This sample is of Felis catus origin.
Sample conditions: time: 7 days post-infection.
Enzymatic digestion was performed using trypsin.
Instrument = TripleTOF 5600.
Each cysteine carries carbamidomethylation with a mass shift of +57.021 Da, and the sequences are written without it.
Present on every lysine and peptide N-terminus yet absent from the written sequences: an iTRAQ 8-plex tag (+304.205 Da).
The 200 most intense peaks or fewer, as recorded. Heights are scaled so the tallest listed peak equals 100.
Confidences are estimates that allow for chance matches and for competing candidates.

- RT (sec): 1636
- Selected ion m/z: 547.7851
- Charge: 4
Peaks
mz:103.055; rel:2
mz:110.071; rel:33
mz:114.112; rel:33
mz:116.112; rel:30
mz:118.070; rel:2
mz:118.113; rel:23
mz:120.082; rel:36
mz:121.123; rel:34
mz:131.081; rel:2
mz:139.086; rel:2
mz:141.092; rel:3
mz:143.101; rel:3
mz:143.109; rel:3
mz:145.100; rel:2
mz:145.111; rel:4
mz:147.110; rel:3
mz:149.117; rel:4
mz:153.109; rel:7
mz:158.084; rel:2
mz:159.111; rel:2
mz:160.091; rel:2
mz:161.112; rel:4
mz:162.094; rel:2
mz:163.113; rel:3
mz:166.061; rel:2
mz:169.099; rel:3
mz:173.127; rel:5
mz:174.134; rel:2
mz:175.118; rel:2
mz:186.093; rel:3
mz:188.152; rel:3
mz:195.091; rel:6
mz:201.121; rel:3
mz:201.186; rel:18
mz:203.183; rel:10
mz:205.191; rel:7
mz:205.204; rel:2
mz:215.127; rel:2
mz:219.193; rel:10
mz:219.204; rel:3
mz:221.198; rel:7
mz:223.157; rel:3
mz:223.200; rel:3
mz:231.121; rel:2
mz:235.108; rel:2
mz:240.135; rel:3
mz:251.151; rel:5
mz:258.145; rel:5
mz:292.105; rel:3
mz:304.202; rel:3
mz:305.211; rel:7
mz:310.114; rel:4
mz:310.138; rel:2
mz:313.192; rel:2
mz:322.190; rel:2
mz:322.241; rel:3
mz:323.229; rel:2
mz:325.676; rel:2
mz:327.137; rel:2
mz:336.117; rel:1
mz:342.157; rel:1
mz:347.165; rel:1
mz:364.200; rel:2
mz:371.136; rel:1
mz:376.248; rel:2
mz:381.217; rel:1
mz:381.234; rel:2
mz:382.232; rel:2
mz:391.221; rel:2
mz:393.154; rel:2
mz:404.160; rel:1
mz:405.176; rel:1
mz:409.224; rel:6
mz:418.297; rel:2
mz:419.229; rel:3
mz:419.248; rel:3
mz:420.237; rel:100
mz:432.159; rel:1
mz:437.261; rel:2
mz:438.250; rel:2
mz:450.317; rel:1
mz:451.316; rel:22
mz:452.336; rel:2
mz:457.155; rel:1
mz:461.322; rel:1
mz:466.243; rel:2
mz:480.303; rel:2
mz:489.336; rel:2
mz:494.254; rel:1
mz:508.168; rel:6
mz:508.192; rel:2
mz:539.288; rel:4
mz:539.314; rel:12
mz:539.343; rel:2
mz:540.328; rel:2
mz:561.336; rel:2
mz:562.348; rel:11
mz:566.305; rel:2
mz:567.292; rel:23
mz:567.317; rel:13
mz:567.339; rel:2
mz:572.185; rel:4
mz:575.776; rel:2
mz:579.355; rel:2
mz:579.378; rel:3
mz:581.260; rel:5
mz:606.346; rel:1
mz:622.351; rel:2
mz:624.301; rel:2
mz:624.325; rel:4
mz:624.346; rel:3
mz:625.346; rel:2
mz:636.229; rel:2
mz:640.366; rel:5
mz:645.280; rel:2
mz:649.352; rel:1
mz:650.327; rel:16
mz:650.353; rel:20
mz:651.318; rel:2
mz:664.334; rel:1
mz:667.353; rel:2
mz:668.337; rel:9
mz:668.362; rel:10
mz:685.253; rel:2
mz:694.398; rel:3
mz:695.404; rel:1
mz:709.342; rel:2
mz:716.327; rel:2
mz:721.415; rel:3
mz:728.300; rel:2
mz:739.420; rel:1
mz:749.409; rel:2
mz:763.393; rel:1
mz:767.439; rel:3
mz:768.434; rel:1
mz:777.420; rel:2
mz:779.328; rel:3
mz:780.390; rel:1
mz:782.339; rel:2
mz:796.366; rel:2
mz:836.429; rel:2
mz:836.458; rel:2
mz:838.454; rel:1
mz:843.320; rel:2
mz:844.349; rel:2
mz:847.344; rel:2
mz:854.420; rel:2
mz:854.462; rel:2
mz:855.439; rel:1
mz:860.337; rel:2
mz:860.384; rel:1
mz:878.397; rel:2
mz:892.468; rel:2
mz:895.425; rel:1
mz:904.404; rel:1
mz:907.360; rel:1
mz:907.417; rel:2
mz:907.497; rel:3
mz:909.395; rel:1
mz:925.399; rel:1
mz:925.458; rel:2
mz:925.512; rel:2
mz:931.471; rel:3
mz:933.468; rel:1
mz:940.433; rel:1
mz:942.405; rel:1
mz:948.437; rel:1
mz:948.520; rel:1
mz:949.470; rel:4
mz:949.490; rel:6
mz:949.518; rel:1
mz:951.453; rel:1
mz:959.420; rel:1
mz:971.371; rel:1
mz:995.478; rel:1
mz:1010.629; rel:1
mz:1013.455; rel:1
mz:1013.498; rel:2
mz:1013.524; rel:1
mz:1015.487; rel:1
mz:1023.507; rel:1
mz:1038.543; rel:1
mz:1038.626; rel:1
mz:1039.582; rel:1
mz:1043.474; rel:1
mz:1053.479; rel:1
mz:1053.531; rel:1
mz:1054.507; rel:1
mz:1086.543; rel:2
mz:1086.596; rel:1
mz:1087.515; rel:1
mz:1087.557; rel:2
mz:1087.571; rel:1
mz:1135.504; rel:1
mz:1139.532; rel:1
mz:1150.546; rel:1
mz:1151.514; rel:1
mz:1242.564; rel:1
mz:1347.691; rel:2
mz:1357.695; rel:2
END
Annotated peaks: [(420.237, "b1"), (121.123, "tag reporter"), (114.112, "tag reporter"), (110.071, "imm H"), (116.112, "tag reporter"), (118.113, "tag reporter"), (451.316, "y1"), (650.353, "b3-H2O"), (567.317, "b2"), (539.314, "a2"), (562.348, "y2-NH3"), (668.362, "b3"), (305.211, "tag ion"), (409.224, "internal SALH"), (949.490, "y6-CH4SO"), (640.366, "a3"), (251.151, "internal LH"), (258.145, "internal VSA"), (310.114, "internal HGD"), (240.135, "internal VSA-H2O"), (767.439, "b4"), (579.378, "y2"), (223.157, "internal LH-CO"), (694.398, "y3"), (907.497, "b6-H2O"), (892.468, "y5-CH4SO"), (836.458, "b5-H2O"), (575.776, "y7^2+"), (796.366, "b12-H2O^2+"), (749.409, "b4-H2O"), (925.512, "b6"), (1347.691, "b10"), (322.190, "internal ALH"), (854.462, "b5"), (1013.498, "y6"), (457.155, "internal HGDM[Oxidation]"), (1150.546, "y7"), (695.404, "y3 M+1"), (995.478, "y6-H2O")]
Candidate peptides:
* DFTVSALHGDM[Oxidation]DQK (confidence 0.99)
Monoisotopic mass: 2187.1091 Da | Precursor mass error: +1.0 ppm | Cleavages seen: 12 of 13 | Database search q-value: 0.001 | Precursor neutral mass: 2187.111 Da | Order not fixed by the main ion series: G9-D10